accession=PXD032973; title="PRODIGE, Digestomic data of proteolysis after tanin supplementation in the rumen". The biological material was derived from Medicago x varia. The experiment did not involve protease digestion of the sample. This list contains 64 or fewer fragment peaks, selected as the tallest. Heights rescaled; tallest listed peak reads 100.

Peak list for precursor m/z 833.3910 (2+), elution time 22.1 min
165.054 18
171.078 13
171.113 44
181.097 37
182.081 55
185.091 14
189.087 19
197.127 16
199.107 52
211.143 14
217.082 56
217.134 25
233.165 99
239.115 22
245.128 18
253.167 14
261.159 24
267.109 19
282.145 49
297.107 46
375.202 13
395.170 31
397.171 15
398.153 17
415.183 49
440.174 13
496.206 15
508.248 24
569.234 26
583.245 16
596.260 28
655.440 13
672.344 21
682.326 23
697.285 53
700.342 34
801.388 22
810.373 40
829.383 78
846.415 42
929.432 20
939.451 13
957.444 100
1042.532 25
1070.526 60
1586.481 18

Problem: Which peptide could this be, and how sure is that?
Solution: FINSTHEQLPTTDY
Probability: 0.99

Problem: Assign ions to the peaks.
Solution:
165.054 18 ?
171.078 13 ?
171.113 44 ?
181.097 37 ?
182.081 55 y1
185.091 14 ?
189.087 19 ?
197.127 16 ?
199.107 52 ?
211.143 14 ?
217.082 56 ?
217.134 25 ?
233.165 99 a2
239.115 22 ?
245.128 18 ?
253.167 14 ?
261.159 24 b2
267.109 19 ?
282.145 49 ?
297.107 46 y2
375.202 13 b3
395.170 31 int(HEQ)
397.171 15 ?
398.153 17 y3
415.183 49 int(PTTD)
440.174 13 ?
496.206 15 ?
508.248 24 int(HEQL)
569.234 26 ?
583.245 16 ?
596.260 28 y5
655.440 13 ?
672.344 21 a6
682.326 23 b6-H2O
697.285 53 ?
700.342 34 b6
801.388 22 a7
810.373 40 ?
829.383 78 b7
846.415 42 ?
929.432 20 ?
939.451 13 ?
957.444 100 b8
1042.532 25 a9
1070.526 60 b9
1586.481 18 ?

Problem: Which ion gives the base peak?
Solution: mz=957.444; ion=b8; description=the first 8 residues (FINSTHEQ), charge 1+

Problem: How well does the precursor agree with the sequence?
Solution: Error in ppm: -0.5 (calculated m/z 833.3914).

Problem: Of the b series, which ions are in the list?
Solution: b2, b3, b6, b7, b8 and b9.